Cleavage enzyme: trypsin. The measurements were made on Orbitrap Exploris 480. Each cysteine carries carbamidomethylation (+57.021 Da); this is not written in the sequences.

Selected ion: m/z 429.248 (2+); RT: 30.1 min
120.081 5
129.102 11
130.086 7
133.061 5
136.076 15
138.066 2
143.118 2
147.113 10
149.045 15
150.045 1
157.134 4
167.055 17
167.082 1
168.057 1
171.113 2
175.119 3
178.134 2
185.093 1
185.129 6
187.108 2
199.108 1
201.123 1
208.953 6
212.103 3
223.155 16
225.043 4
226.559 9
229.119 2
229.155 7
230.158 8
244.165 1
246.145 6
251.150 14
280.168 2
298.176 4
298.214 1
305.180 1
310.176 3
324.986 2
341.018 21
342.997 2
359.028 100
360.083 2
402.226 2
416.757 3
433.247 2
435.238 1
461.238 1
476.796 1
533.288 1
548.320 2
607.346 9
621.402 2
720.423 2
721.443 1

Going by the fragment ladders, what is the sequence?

The precursor, m/z 429.248 with charge state 2+, has neutral mass 856.481 Da.

y ladder from the C-terminus, baseline water + proton = 19.018:
y1 147.113: +128.095 = K
y2 310.176: +163.063 = Y
y(n) 607.346: +297.170 = a gap of unknown composition
y(n) 720.423: +113.077 = L/I
From the final y ion to the full peptide (MH+): 137.07 = H

Stepping through the b ions from the N-terminus, beginning from a proton (1.007):
b2 251.150: +250.143 = a gap that fits H + L/I (order open)
b4 435.238: +184.088 = a gap that fits P + S (order open)
b5 548.320: +113.082 = L/I
Final b -> MH+ less water: 291.16 = a gap that fits K + Y (order open)

Result: HL[184.088]LYK, incomplete where a mass is shown. Each L may be isoleucine.

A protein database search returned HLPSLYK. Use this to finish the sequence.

PS accounts for the 184.088 gap (calc. 184.085).
Whole peptide: calculated 856.481 Da, measured 856.481.

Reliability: probable
Labelled peaks:
129.102  y1-H2O
130.086  y1-NH3
136.076  imm(Y)
147.113  y1
223.155  a2
251.150  b2
280.168  internal-LPS-H2O
298.176  internal-LPS
310.176  y2
435.238  b4
461.238  internal-PSLY
548.320  b5
607.346  y5
720.423  y6